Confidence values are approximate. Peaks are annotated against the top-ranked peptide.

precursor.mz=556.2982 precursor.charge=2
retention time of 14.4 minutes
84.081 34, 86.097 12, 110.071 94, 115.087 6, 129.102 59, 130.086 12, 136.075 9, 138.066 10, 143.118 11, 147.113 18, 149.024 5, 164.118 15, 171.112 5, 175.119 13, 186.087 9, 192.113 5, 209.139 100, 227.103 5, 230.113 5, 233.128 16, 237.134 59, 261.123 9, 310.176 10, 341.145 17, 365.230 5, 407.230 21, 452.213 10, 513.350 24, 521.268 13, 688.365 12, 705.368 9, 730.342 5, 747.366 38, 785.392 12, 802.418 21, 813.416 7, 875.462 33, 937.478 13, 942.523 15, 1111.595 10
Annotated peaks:
y1 +K	147.113
y2 +Y	310.176
y3 +P	407.230
y4 +N	521.268
y6 +PE	747.366
y7 +K	875.462
b2 +HV	237.134
b3 +K	365.230
b6 +PEN	705.368
b7 +P	802.418
y1-H2O	129.102
y1-NH3	130.086
y6-NH3	730.342
b7-NH3	785.392
a2	209.139
parent	1111.595
internal PE	227.103
internal PY-CO	233.128
internal PY	261.123
internal PEN	341.145
imm(K-NH3)	84.081
imm(H)	110.071
imm(Y)	136.075
Proposed peptides:
1. HVKPENPYK (99%)
Elemental formula: C51H78N14O14
Precursor error: -0.3 ppm
Share of listed intensity explained: 77%
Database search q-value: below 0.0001
From protein: Putative titin (G4V6G9)
Position in protein: 673-681
Protein's organism: Schistosoma mansoni
Observed mass: 1110.582 Da
Order taken from the database: H1-V2, P4-E5

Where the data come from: Source species: Schistosoma mansoni. enzyme=trypsin.